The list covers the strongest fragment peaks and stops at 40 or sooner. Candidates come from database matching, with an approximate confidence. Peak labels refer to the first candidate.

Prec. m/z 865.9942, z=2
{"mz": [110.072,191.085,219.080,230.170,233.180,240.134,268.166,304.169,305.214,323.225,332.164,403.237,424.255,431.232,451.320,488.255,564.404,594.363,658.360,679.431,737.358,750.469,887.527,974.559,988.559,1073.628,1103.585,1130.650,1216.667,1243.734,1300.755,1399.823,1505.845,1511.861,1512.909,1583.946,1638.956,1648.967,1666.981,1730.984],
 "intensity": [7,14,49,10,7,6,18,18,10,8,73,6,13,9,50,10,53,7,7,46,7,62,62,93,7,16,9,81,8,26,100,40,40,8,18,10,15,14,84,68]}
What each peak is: y1 +K(tmtpro) 451.32; y2 +L 564.40; y3 +D 679.43; y4 +A 750.47; y5 +H 887.53; y6 +S 974.56; y7 +V 1073.63; y8 +G 1130.65; y9 +L 1243.73; y10 +G 1300.76; y11 +V 1399.82; y12 +L 1512.91; y13 +A 1583.95; b2 +M(ox)A 219.08; b3 +L 332.16; b4 +V 431.23; b5 +G 488.26; b7 +LG 658.36; b3-CH4SO 268.17; b5-CH4SO 424.26; b7-CH4SO 594.36; b11-CH4SO 988.56; b12-CH4SO 1103.59; b13-CH4SO 1216.67; a2 191.09; a3 304.17; a4 403.24; p 1730.98; immonium H 110.07; tag ion 305.21
Candidate: M(ox)ALVGLGVSHADLK(tmtpro)
Reliability: 0.99
Molecular formula: C70[13C]7H132N18[15N]2O22S
Bonds covered: 13 of 13
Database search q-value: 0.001
Protein match: Cytochrome b-c1 complex subunit 2, mitochondrial (LOC103062051, A0A9F5IWR1)
Protein's organism: Python bivittatus
Neutral mass: 1729.974 Da

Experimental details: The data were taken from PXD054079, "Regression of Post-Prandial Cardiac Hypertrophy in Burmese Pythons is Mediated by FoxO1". Material from Python bivittatus was analysed. Conditions of this sample: material: heart ventricle tissue; mixed: pooled feeding timepoints (TMT multiplex). Enzyme: trypsin. The measurements were made on Q Exactive HF-X. Peaks come from MaxQuant's processed lists, in which most multiply charged fragments are given as 1+.